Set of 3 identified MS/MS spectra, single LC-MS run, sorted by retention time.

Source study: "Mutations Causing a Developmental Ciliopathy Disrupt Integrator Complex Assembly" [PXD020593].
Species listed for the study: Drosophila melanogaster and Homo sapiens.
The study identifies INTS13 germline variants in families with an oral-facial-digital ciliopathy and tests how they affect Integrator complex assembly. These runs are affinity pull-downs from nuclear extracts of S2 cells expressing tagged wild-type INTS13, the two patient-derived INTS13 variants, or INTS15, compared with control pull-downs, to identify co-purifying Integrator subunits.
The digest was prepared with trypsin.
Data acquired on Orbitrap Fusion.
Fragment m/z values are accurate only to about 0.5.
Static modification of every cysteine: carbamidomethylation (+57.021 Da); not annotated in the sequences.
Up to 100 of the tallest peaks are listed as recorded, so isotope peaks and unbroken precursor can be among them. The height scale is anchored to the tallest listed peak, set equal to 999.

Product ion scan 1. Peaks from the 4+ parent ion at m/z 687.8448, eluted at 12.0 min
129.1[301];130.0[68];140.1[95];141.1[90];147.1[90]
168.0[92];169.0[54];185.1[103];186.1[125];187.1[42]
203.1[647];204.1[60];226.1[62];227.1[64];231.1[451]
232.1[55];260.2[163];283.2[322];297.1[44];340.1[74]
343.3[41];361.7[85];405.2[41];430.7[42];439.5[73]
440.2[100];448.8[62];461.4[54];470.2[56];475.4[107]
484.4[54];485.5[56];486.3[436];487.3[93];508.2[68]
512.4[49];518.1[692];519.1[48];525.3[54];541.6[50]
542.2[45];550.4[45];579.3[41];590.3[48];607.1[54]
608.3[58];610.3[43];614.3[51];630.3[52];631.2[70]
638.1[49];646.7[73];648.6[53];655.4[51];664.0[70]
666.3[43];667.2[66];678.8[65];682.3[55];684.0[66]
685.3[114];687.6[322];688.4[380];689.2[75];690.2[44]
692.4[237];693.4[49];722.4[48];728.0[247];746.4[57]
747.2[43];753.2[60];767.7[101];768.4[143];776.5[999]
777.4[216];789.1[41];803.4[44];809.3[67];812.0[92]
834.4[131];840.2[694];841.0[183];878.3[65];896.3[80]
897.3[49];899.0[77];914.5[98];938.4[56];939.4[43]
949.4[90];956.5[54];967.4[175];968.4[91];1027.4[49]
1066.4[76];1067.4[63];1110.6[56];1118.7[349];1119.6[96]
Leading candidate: TEPGKPGAVDSSAPAGGNQNNNAKPEIK (very strong)
Modified residues: none | Explained intensity: 47% | Protein's organism: Drosophila melanogaster
Peak labels:
ion	m/z
y1-H2O	129.1
y1	147.1
a2	203.1
b2	231.1
y2	260.2
y4	486.3
y4 isotope	487.3
y15 3+	518.1
b6	610.3
y5	614.3
y6	685.3
y13 2+	692.4
y14 2+	728.0
y15 2+	776.5
y16 2+	812.0
y26 3+	840.2
y18 2+	899.0
y19 2+	956.5
y23 2+	1118.7

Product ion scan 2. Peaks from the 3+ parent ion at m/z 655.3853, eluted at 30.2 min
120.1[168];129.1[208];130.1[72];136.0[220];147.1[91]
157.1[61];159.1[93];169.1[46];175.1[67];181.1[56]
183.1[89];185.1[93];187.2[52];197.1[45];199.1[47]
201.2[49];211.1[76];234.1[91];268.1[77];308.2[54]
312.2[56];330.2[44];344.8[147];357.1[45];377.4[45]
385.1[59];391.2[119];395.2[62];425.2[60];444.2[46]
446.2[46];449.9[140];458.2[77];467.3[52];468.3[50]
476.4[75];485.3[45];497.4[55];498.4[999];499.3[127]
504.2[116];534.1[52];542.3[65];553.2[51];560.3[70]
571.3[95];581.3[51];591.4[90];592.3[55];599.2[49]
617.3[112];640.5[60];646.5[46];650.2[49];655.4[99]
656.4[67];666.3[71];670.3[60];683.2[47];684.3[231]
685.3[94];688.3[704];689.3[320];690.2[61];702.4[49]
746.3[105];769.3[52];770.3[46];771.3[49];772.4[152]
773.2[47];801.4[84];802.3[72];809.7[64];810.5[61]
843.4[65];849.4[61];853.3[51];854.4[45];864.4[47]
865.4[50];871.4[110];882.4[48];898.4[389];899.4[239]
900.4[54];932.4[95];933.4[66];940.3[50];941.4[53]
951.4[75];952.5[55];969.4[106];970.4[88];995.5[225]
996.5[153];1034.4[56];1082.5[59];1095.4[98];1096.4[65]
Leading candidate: IKDLTLPTSPPLPPSLFK (very strong)
Modified residues: none | Explained intensity: 49%
Peak labels:
ion	m/z
F immonium	120.1
y1	147.1
y6 2+	344.8
b3	357.1
b7 2+	391.2
y8 2+	449.9
b9 2+	485.3
y9 2+	498.4
b5-H2O	553.2
b5	571.3
y5	591.4
b6-H2O	666.3
y6-H2O	670.3
b6	684.3
b6 isotope	685.3
y6	688.3
y6 isotope	689.3
y7	801.4
b8-H2O	864.4
b8-NH3	865.4
b8	882.4
y8	898.4
y8 isotope	899.4
b9	969.4
y9	995.5
y9 isotope	996.5
y10	1082.5

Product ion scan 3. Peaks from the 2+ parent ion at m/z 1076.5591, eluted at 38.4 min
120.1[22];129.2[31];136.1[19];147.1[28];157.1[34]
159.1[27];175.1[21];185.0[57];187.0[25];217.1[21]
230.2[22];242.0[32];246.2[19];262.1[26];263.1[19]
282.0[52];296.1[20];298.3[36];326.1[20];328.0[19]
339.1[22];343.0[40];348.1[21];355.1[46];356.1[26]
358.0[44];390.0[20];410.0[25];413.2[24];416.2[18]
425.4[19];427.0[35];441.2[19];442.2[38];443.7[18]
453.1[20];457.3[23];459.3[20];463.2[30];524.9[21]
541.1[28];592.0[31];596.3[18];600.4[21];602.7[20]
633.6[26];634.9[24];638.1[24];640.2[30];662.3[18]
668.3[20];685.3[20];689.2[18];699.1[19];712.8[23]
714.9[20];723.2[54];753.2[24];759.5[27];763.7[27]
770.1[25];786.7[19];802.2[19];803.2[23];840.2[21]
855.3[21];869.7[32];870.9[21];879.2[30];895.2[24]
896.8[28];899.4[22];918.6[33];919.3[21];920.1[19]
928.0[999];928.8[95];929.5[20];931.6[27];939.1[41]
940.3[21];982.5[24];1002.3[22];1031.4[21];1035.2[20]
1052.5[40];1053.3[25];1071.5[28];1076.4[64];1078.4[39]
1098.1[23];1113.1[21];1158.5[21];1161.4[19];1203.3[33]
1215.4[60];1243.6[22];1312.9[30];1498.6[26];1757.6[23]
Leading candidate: AIIPPSGAMVYITDFISSNR (strong)
Modified residues: none | Explained intensity: 39%
Peak labels:
ion	m/z
F immonium	120.1
y1	175.1
b2	185.0
b3	298.3
y3-H2O	358.0
y4	463.2
y6	723.2
y17 2+	928.0
y9	1052.5
y9 isotope	1053.3
y10	1215.4
y13-H2O	1498.6
y16	1757.6